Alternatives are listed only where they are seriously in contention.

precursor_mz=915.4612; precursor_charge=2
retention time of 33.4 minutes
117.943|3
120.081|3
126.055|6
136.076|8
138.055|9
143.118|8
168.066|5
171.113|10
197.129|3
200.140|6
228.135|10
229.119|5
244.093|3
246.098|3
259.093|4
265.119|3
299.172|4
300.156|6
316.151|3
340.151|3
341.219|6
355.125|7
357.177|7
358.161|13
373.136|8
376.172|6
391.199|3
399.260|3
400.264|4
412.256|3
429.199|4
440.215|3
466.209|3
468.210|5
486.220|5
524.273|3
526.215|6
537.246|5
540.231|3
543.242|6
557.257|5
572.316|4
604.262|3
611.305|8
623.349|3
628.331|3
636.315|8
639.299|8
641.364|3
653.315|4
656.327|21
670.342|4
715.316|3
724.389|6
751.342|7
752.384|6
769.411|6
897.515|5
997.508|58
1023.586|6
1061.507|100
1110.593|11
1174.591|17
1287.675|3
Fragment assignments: 143.12 is a2, 171.11 is b2, 200.14 is int. NL-CO, 228.14 is int. NL, 229.12 is int. VE, 244.09 is int. EN, 259.09 is int. EE, 300.16 is b3, 340.15 is int. VEE-H2O, 341.22 is int. NLL, 355.13 is int. EEN-H2O, 357.18 is int. ENL, 358.16 is int. VEE, 373.14 is int. EEN, 429.20 is b4, 466.21 is y4, 486.22 is int. EENL, 526.22 is b5-NH3, 537.25 is y5, 543.24 is b5, 572.32 is y6-CH4SO, 628.33 is a6, 636.32 is y6, 639.30 is b6-NH3, 656.33 is b6, 751.34 is y7, 752.38 is b7-NH3, 769.41 is b7, 997.51 is y10-CH4SO, 1061.51 is y10, 1110.59 is y11-CH4SO, 1174.59 is y11, 1287.68 is y12
Match: AVEENLLPNVDVAGM(+15.99)SR, 0.99
Elemental formula: C76H128N22O28S
Calculated mass: 1828.8989 Da
Intensity explained: 74%
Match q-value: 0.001
Residues whose order the peaks leave open: A1-V2, P8-V10, G14-R17

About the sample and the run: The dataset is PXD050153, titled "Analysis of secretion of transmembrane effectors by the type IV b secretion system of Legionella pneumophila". Organism: Legionella pneumophila. Digested with trypsin. For these measurements the instrument was Q Exactive and fragmentation was done by HCD.